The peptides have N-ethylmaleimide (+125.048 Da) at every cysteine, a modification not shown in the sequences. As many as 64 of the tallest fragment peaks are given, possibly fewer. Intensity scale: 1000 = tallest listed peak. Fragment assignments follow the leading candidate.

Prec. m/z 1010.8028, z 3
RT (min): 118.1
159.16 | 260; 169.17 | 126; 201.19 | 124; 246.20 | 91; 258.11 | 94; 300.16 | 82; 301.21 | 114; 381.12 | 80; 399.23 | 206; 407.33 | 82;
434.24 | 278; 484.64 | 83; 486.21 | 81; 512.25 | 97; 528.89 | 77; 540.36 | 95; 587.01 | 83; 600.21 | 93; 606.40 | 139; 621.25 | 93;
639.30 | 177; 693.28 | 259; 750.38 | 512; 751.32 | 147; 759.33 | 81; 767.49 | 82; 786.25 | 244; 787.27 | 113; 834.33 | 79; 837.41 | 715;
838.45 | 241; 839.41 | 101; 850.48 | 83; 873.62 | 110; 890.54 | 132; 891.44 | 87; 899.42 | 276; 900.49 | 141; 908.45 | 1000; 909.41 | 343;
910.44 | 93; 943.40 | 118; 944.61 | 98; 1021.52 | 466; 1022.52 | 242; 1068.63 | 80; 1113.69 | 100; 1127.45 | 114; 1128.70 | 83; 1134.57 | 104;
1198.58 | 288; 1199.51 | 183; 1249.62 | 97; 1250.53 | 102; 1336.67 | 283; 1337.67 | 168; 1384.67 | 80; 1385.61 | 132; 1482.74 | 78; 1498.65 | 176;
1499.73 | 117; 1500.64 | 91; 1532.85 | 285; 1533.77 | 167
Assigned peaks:
y2 +AR 246.20
y4 +ST 434.24
y6 +GD 606.40
y7 +S 693.28
y8 +G 750.38
y9 +S 837.41
y10 +A 908.45
y11 +L 1021.52
y12 +L 1134.57
y13 +D 1249.62
y14 +S 1336.67
y16 +PV 1532.85
b5 540.36
b6 +V 639.30
b7 +F 786.25
b8 +I 899.42
b9 +C 1127.45
b10 +A 1198.58
b11 +W 1384.67
b12 +N 1498.65
b6-H2O 621.25
a5 512.25
Imm-W 159.16
y8 isotope 751.32
b7 isotope 787.27
y9 isotope 838.45
b8 isotope 900.49
y10 isotope 909.41
y11 isotope 1022.52
b10 isotope 1199.51
y14 isotope 1337.67
b12 isotope 1499.73
y16 isotope 1533.77
Top candidate: GHESEVFICAWNPVSDLLASGSGDSTAR
Conf.: 0.99
Chemical formula: C130H196N36O46S
Matched intensity: 72%
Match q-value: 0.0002
Measured neutral mass: 3029.387 Da
Order taken from the database: G1-E5, P13-V14, G23-D24, S25-T26, A27-R28

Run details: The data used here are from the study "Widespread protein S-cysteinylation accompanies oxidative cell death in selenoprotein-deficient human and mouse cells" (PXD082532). The study covers Homo sapiens and Mus musculus. Sample conditions: extract: in-gel tryptic digest. Peptides were produced with trypsin as the protease. Precursors were fragmented using HCD; instrument: Orbitrap Fusion Lumos. Fragment tolerance: 0.5 m/z.